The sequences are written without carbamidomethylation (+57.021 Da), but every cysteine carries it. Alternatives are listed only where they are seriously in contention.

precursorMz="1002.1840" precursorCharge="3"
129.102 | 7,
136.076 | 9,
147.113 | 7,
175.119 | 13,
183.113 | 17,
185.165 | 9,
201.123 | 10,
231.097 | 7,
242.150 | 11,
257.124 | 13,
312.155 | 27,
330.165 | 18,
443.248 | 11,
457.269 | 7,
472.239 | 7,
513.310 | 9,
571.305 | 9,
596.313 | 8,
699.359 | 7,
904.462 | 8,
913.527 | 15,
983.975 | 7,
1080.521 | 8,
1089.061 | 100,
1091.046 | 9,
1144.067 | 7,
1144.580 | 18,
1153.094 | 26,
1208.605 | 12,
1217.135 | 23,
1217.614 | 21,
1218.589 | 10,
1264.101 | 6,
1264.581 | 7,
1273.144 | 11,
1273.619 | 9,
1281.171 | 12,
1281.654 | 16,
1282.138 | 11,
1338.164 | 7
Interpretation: VTELQQQPLCTSVNTIYDNAVQGLRR as its M+1 isotope
Confidence: 0.85
Next best: none close
Modifications: only the fixed ones; Formula: C127H211N39O43S; Explained intensity: 72%; Bonds covered: 10 of 25
Interpreted peaks: y1 +R at 175.119; y8 at 913.527; y8++ at 457.269; y10++ +YD at 596.313; y17++ at 983.975; y19++ +PL at 1089.061; y20++ +Q at 1153.094; y21++ +Q at 1217.135; y22++ +Q at 1281.171; b2 +VT at 201.123; b3 +E at 330.165; b4 +L at 443.248; b5 +Q at 571.305; b6 +Q at 699.359; y20-H2O++ at 1144.067; y20-NH3++ at 1144.580; y21-NH3++ at 1208.605; b2-H2O at 183.113; b3-H2O at 312.155; internal TE at 231.097; internal LQ at 242.150; internal QQ at 257.124; internal TELQ at 472.239; Imm-Y at 136.076

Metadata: Sampled organism(s): Homo sapiens. Sample details: strain: primary erythroid progenitor (CFU-E) cells; material: whole cell lysate; clinical group: healthy donor; treatment: unstimulated, growth factor deprived; method: label-free LC-MS/MS, Q Exactive. Cleavage enzyme: trypsin. For these spectra the fragmentation method was HCD.